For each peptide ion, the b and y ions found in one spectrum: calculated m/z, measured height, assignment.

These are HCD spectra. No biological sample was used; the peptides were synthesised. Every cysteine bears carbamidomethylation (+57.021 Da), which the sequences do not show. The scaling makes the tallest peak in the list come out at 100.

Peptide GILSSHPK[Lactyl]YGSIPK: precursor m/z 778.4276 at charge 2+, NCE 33
[244.166, 100] "y2"
[961.535, 29] "y8"
[1199.605, 26] "b11"
[1312.690, 22] "b12"
[595.320, 15] "b6"
[147.113, 14] "y1"
[1272.658, 7] "y11"
[171.113, 7] "b2"
[1055.552, 7] "b9"
[892.489, 7] "b8"
[1112.573, 6] "b10"
[693.375, 6] "y12^2"
[636.833, 5] "y11^2"
[1185.626, 4] "y10"
[284.197, 4] "b3"
[1098.594, 4] "y9"
[864.483, 4] "y7"
[549.801, 3] "y9^2"
[501.303, 3] "y5"
[1385.742, 3] "y12"
[664.366, 3] "y6"
[357.250, 2] "y3"
[481.271, 2] "y8^2"
[371.229, 2] "b4"
[692.373, 1] "b7"
[593.317, 1] "y10^2"

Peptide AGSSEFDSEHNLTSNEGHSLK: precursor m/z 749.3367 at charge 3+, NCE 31
[129.066, 100] "b2"
[972.474, 80] "y9"
[907.919, 73] "y16^2"
[871.427, 60] "y8"
[147.113, 57] "y1"
[834.385, 53] "y15^2"
[1199.601, 52] "y11"
[1059.472, 48] "y19^2"
[216.098, 42] "b3"
[668.834, 41] "y12^2"
[541.309, 38] "y5"
[776.871, 35] "y14^2"
[347.229, 33] "y3"
[1015.956, 32] "y18^2"
[1087.983, 23] "y20^2"
[784.395, 20] "y7"
[303.130, 18] "b4"
[950.391, 17] "b18^2"
[579.241, 17] "b6"
[484.288, 17] "y4"
[670.352, 16] "y6"
[1085.559, 15] "y10"
[688.292, 13] "b13^2"
[1274.528, 9] "b12"
[853.350, 8] "b16^2"
[260.197, 7] "y2"
[581.226, 5] "b11^2"
[436.217, 4] "y8^2"
[486.741, 4] "y9^2"
[600.304, 4] "y11^2"
[694.268, 4] "b7"
[1336.660, 2] "y12"
[1047.401, 2] "b10"
[781.300, 1] "b8"
[1667.762, 1] "y15"

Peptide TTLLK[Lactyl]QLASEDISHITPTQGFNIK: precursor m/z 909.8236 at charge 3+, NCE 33
[904.489, 100] "y8"
[1005.536, 100] "y9"
[316.187, 46] "b3"
[929.471, 42] "y17^2"
[1118.620, 40] "y10"
[1342.711, 37] "y12"
[986.013, 36] "y18^2"
[1150.100, 33] "y20^2"
[203.103, 32] "b2"
[1255.679, 28] "y11"
[1050.042, 27] "y19^2"
[578.330, 26] "y5"
[374.240, 21] "y3"
[893.952, 20] "y16^2"
[429.271, 18] "b4"
[147.113, 15] "y1"
[1206.642, 14] "y21^2"
[260.197, 13] "y2"
[1786.897, 11] "y16"
[629.387, 9] "b5"
[706.388, 9] "y6"
[1455.795, 9] "y13"
[521.308, 9] "y4"
[628.343, 8] "y11^2"
[1570.822, 8] "y14"
[1857.934, 7] "y17"
[728.401, 7] "y13^2"
[671.859, 7] "y12^2"
[807.436, 6] "y7"
[757.445, 5] "b6"
[579.324, 5] "b10^2"
[850.436, 5] "y15^2"
[1263.184, 5] "y22^2"
[785.915, 4] "y14^2"
[503.272, 4] "y9^2"
[870.529, 3] "b7"
[1699.865, 3] "y15"
[1971.018, 2] "y18"
[404.222, 2] "y7^2"

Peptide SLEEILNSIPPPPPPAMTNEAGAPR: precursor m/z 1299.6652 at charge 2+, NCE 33
[1599.795, 100] "y16"
[703.348, 19] "y14^2"
[1405.689, 19] "y14"
[606.296, 18] "y12^2"
[654.822, 17] "y13^2"
[459.209, 16] "b4"
[572.293, 11] "b5"
[1502.742, 10] "y15"
[1308.636, 10] "y13"
[1211.584, 8] "y12"
[800.401, 8] "y16^2"
[471.267, 7] "y5"
[751.875, 6] "y15^2"
[175.119, 5] "y1"
[330.166, 5] "b3"
[201.123, 5] "b2"
[1114.531, 4] "y11"
[1290.694, 3] "b12"
[685.377, 3] "b6"
[886.452, 3] "b8"
[272.172, 3] "y2"
[1712.879, 2] "y17"
[400.230, 2] "y4"
[946.441, 2] "y9"
[815.401, 2] "y8"

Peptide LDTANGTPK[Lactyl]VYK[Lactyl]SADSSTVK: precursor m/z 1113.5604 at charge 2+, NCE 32
[1553.806, 100] "y13"
[1157.568, 55] "y10"
[777.406, 45] "y13^2"
[794.389, 40] "y8"
[994.505, 28] "y9"
[1256.637, 23] "y11"
[330.166, 20] "b3"
[147.113, 13] "y1"
[636.320, 12] "y6"
[521.293, 12] "y5"
[1711.875, 11] "y15"
[1654.853, 10] "y14"
[1040.508, 8] "b19^2"
[229.118, 8] "b2"
[707.357, 8] "y7"
[347.229, 7] "y3"
[1456.753, 4] "y12"
[827.930, 3] "y14^2"
[579.288, 3] "y10^2"
[572.267, 3] "b6"
[1792.860, 2] "b16"
[535.280, 2] "b10^2"
[1980.940, 2] "b18"
[434.261, 1] "y4"
[990.973, 1] "b18^2"
[246.181, 1] "y2"
[1069.552, 1] "b10"